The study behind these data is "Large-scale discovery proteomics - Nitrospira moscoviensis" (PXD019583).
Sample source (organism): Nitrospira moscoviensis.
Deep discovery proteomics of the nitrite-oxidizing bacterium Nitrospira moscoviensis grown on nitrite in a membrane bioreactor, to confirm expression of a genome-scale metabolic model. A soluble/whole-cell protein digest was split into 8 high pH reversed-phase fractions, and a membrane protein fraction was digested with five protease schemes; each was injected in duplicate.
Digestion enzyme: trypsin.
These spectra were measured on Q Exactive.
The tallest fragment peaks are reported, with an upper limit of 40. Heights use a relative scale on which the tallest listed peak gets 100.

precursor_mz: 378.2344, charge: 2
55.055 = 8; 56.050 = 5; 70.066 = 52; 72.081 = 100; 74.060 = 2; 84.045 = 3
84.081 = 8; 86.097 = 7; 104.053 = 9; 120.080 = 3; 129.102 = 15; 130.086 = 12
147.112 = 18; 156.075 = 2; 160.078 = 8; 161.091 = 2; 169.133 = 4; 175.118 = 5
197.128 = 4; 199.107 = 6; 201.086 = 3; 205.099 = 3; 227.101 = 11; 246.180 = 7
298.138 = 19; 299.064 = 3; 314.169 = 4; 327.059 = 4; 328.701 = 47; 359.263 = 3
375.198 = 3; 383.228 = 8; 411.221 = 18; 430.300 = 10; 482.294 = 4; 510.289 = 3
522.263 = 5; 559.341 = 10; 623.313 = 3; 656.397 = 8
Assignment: VPEALVK 0.99
Calculated monoisotopic mass: 754.4589 Da
Matched intensity: 84%
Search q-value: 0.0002
Source protein: Diaminopimelate decarboxylase (lysA, A0A0K2G781)
Protein positions: 387-393
Taxon: Nitrospira moscoviensis
Precursor neutral mass: 754.454 Da
Order not shown by the fragments: none
Labelled peaks:
55.055 = 8 [none]; 56.050 = 5 [none]; 70.066 = 52 [immonium P]; 72.081 = 100 [immonium V]; 74.060 = 2 [none]; 84.045 = 3 [immonium E-H2O]
84.081 = 8 [immonium K-NH3]; 86.097 = 7 [immonium L/I]; 104.053 = 9 [none]; 120.080 = 3 [none]; 129.102 = 15 [y1-H2O]; 130.086 = 12 [y1-NH3]
147.112 = 18 [y1]; 156.075 = 2 [none]; 160.078 = 8 [none]; 161.091 = 2 [none]; 169.133 = 4 [a2]; 175.118 = 5 [none]
197.128 = 4 [b2]; 199.107 = 6 [int(PE-CO)]; 201.086 = 3 [int(EA)]; 205.099 = 3 [none]; 227.101 = 11 [int(PE)]; 246.180 = 7 [y2]
298.138 = 19 [int(PEA)]; 299.064 = 3 [none]; 314.169 = 4 [int(EAL)]; 327.059 = 4 [none]; 328.701 = 47 [y6++]; 359.263 = 3 [y3]
375.198 = 3 [none]; 383.228 = 8 [none]; 411.221 = 18 [int(PEAL)]; 430.300 = 10 [y4]; 482.294 = 4 [a5]; 510.289 = 3 [b5]
522.263 = 5 [none]; 559.341 = 10 [y5]; 623.313 = 3 [none]; 656.397 = 8 [y6]